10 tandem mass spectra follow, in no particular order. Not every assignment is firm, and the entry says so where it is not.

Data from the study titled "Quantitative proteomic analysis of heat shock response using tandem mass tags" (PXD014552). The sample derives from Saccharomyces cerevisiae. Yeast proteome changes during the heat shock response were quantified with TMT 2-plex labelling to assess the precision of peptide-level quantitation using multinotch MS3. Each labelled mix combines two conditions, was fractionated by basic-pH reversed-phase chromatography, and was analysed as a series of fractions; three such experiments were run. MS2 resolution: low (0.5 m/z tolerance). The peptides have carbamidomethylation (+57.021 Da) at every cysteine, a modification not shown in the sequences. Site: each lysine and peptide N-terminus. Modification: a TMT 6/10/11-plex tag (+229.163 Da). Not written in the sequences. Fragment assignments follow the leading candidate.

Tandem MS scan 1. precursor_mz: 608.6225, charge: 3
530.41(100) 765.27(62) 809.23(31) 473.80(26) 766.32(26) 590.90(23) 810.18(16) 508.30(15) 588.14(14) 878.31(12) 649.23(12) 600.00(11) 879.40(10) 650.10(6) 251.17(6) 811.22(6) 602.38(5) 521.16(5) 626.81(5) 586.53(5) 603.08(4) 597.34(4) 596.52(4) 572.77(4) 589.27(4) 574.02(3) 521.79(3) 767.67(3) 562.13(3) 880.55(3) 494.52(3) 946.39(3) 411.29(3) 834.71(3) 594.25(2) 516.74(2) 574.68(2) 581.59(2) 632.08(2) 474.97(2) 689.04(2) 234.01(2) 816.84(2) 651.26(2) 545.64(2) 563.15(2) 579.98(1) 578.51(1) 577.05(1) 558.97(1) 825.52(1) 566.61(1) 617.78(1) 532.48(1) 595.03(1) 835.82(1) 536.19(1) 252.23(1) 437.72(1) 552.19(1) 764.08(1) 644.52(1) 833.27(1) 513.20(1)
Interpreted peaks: 562.13 [y(5)]; 649.23 [y(6) +S]; 809.23 [y(7) +C]; 946.39 [y(8) +H]; 473.80 [y(8)^2+]; 530.41 [y(9)^2+ +I]; 521.16 [b(2) +QY]; 765.27 [b(4) +ED]; 878.31 [b(5) +I]; 508.30 [b(6)^2+ +H]; 588.14 [b(7)^2+ or y(10)^2+]; 766.32 [b(4) iso1]; 810.18 [y(7) iso1]
Likeliest peptide: QYEDIHCSNTTAR
Confidence: high, 99%
Share of listed intensity explained: 67%
Backbone bonds with an ion: 6 of 12

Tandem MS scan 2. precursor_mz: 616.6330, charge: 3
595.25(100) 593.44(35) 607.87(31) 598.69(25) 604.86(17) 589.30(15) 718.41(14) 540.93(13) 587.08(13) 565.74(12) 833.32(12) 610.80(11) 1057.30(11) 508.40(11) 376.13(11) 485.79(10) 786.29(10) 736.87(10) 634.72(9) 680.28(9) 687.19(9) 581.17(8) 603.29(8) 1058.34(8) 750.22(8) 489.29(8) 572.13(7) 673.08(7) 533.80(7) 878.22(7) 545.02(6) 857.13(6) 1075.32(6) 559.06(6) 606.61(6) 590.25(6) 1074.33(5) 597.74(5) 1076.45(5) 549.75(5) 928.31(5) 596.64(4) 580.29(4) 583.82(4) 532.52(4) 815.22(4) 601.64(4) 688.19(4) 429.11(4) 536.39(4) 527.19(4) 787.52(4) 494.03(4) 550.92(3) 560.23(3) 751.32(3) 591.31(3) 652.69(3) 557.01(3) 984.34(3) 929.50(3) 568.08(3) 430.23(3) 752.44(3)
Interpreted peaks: 376.13 [y(1) +K]; 489.29 [y(2) +I]; 603.29 [y(3) +N]; 718.41 [y(4) +D]; 833.32 [y(5) +D]; 485.79 [y(6)^2+ +H]; 549.75 [y(7)^2+ +Q]; 750.22 [b(4)]; 878.22 [b(5) +Q]; 508.40 [b(6)^2+ +H]; 565.74 [b(7)^2+ +D]; 680.28 [b(9)^2+ +DN]; 736.87 [b(10)^2+ +I]; 540.93 [y(7)-H2O^2+]; 610.80 [prec-H2O^3+]; 751.32 [b(4) iso1]
Likeliest peptide: DM[+15.9949]EEQHDDNIK
Confidence: high, 99%
Share of listed intensity explained: 25%
Backbone bonds with an ion: 7 of 10

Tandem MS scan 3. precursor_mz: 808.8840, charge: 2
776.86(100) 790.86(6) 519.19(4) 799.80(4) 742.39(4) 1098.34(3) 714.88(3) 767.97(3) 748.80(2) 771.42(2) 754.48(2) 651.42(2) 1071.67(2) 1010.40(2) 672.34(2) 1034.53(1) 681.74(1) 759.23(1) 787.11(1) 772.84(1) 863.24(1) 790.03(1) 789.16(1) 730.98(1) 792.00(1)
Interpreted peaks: -
Likeliest peptide: unassigned

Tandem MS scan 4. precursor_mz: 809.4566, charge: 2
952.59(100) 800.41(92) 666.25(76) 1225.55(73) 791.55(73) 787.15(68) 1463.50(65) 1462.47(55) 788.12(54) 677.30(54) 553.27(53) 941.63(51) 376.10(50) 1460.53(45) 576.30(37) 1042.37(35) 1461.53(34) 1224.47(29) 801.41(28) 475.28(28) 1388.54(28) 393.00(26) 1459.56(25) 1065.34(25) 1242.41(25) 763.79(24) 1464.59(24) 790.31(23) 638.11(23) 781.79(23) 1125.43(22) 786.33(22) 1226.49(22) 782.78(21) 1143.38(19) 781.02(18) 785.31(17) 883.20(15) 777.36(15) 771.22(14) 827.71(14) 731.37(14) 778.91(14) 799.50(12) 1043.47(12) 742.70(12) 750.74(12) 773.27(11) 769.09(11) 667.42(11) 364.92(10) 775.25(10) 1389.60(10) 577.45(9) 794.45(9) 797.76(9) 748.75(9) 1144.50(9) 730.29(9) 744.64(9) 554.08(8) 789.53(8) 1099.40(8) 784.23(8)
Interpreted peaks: 376.10 [y(1) +K]; 475.28 [y(2) +V]; 576.30 [y(3) +T]; 677.30 [y(4) +T]; 952.59 [y(6) +FQ]; 1065.34 [y(7) +I]; 1225.55 [y(8) +C]; 393.00 [b(1) +Y]; 553.27 [b(2) +C]; 666.25 [b(3) +I]; 1042.37 [b(6) +FQT]; 1143.38 [b(7) +T]; 1242.41 [b(8) +V]; 1125.43 [b(7)-H2O]; 1224.47 [b(8)-H2O]; 364.92 [a(1)]; 638.11 [a(3)]; 800.41 [prec-H2O^2+]; 554.08 [b(2) iso1]; 577.45 [y(3) iso1]; 667.42 [b(3) iso1]; 1043.47 [b(6) iso1]; 1144.50 [b(7) iso1]; 1226.49 [y(8) iso1]
Likeliest peptide: YCIFQTTVK
Confidence: high, 99%
Share of listed intensity explained: 48%
Backbone bonds with an ion: 7 of 8

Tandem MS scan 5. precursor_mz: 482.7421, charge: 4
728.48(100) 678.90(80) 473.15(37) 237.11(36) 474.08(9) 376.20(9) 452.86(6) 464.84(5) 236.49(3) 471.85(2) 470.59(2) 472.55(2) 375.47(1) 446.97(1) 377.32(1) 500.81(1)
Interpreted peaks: -
Likeliest peptide: no peptide assigned

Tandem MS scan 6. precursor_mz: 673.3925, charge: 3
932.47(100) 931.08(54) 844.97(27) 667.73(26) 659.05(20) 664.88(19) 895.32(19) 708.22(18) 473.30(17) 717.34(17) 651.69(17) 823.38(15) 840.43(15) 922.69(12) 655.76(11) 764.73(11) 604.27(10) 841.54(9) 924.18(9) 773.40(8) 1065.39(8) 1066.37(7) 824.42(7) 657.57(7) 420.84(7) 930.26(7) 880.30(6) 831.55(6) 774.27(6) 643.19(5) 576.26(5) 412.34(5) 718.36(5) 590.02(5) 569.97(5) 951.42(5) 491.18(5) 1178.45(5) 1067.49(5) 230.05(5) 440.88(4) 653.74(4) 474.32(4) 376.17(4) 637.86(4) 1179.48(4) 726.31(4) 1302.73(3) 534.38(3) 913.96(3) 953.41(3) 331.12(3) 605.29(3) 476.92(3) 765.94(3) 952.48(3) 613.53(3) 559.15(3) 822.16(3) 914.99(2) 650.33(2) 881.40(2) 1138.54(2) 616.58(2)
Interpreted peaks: 376.17 [y(1) +K]; 473.30 [y(2) +P]; 840.43 [y(5) +PNR]; 420.84 [y(5)^2+]; 534.38 [y(7)^2+ +NL]; 1138.54 [y(8) +A]; 569.97 [y(8)^2+]; 651.69 [y(9)^2+ +Y]; 708.22 [y(10)^2+ +I]; 844.97 [y(12)^2+ +CI]; 331.12 [b(1) +T]; 491.18 [b(2) +C]; 604.27 [b(3) +I]; 717.34 [b(4) +I]; 880.30 [b(5) +Y]; 951.42 [b(6) +A]; 1065.39 [b(7) +N]; 1178.45 [b(8) +L]; 773.40 [b(11)^2+ +PNR]; 823.38 [y(5)-NH3]; 576.26 [a(3)]; 764.73 [y(11)^2+ or b(11)-H2O^2+]; 474.32 [y(2) iso1]; 605.29 [b(3) iso1]; 718.36 [b(4) iso1]; 824.42 [y(5)-NH3 iso1]; 841.54 [y(5) iso1]; 881.40 [b(5) iso1]; 952.48 [b(6) iso1]; 1179.48 [b(8) iso1]
Likeliest peptide: TCIIYANLPNRPK
Confidence: high, 99%
Share of listed intensity explained: 40%
Backbone bonds with an ion: 10 of 12

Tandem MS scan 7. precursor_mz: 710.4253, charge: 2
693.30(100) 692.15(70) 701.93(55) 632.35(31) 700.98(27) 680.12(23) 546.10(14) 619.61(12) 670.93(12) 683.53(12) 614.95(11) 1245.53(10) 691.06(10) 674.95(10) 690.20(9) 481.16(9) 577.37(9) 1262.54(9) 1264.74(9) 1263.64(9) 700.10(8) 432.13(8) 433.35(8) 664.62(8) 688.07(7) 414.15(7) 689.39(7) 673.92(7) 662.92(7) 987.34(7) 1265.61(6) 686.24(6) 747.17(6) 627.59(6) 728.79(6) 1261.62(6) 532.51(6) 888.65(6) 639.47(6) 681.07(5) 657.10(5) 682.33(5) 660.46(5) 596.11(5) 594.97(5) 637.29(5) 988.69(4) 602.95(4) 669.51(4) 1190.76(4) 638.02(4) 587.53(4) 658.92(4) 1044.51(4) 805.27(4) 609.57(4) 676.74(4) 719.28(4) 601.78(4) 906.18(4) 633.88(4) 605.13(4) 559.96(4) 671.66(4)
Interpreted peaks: -
Likeliest peptide: unassigned

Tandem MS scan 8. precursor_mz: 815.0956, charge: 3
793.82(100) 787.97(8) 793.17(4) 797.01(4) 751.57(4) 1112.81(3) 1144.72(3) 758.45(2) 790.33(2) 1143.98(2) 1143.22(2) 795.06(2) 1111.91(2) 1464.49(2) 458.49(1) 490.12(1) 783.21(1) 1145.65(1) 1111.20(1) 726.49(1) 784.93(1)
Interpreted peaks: -
Likeliest peptide: unassigned

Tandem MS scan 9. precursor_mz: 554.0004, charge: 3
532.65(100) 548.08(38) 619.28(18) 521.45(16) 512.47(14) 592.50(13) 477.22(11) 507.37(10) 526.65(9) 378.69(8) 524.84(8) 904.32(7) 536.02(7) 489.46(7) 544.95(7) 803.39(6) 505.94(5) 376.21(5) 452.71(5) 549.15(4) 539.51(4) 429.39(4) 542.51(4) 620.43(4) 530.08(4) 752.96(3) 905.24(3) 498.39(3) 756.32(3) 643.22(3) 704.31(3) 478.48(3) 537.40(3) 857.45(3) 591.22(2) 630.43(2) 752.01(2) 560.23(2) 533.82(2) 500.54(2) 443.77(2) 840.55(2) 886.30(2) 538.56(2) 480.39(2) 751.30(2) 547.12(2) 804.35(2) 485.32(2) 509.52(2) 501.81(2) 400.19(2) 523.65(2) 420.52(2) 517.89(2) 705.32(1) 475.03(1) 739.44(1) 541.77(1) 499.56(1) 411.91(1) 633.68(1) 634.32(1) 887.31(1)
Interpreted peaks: 376.21 [y(1) +K]; 477.22 [y(2) +T]; 619.28 [y(4) +AA]; 756.32 [y(5) +H]; 378.69 [y(5)^2+]; 857.45 [y(6) +T]; 591.22 [b(3) +TIM[+15.9949]]; 704.31 [b(4) +I]; 803.39 [b(5) +V]; 452.71 [b(6)^2+ +T]; 521.45 [b(7)^2+ +H]; 592.50 [b(9)^2+ +AA]; 512.47 [b(7)-H2O^2+]; 526.65 [y(8)-NH3^2+ or y(8)-H2O^2+]; 620.43 [y(4) iso1]; 705.32 [b(4) iso1]; 804.35 [b(5) iso1]
Likeliest peptide: TIM[+15.9949]IVTHAATK
Confidence: high, 99%
Share of listed intensity explained: 31%
Backbone bonds with an ion: 7 of 10

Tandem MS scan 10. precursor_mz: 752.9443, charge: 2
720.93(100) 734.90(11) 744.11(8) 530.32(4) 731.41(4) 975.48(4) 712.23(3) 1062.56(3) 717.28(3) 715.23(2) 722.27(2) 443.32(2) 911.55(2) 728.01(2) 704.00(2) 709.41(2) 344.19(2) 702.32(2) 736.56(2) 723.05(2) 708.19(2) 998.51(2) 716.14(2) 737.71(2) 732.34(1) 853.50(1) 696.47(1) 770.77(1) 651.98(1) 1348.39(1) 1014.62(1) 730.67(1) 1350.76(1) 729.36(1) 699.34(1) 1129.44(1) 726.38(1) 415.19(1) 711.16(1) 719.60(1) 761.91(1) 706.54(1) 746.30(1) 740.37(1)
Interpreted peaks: -
Likeliest peptide: unidentified